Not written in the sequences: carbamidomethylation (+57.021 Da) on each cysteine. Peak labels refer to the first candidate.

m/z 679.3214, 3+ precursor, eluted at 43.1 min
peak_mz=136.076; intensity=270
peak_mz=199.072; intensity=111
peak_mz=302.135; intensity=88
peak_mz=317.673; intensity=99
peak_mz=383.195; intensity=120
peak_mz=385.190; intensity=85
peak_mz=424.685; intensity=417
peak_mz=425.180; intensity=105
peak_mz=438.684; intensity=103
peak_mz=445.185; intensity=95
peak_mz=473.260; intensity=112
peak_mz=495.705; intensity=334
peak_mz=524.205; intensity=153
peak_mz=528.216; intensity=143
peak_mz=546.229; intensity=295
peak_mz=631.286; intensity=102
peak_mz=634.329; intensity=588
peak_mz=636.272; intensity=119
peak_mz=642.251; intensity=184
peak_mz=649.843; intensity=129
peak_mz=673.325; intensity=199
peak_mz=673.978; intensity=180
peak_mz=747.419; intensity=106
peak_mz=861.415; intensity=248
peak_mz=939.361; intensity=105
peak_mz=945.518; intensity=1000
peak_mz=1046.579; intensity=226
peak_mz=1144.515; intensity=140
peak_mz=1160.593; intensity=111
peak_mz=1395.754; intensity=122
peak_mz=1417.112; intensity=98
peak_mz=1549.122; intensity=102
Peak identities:
- 634.329: y5
- 317.673: y5++
- 747.419: y6
- 945.518: y8
- 473.260: y8++
- 1046.579: y9
- 1160.593: y10
- 642.251: b6
- 438.684: b8++
- 495.705: b9++
- 546.229: b10++
- 199.072: b2-H2O
- 636.272: b12-H2O++
- 673.325: precursor-H2O+++
Peptide: (+42.01)-SSSSHNPHNTPTLPNFTR
Probability correct: 90%
PTMs: acetylation on the N-terminus
Chemical formula: C86H130N28O30
Monoisotopic mass: 2034.9508 Da
Explained intensity: 57%
Protein match: DNA, SC111 (AO090701000353, Q2U8N8)
Position in protein: 2-19
Taxon: Aspergillus oryzae
Observed mass: 2034.942 Da

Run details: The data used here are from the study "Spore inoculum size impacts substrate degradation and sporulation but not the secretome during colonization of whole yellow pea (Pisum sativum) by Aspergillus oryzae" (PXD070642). The study covers Lathyrus oleraceus and Aspergillus oryzae RIB40. Sample details: material: aqueous extract of colonized pea; time: 7 days; medium: whole yellow pea (solid-state fermentation). The proteins had been digested by trypsin. The mass spectrometer was Orbitrap Exploris 480.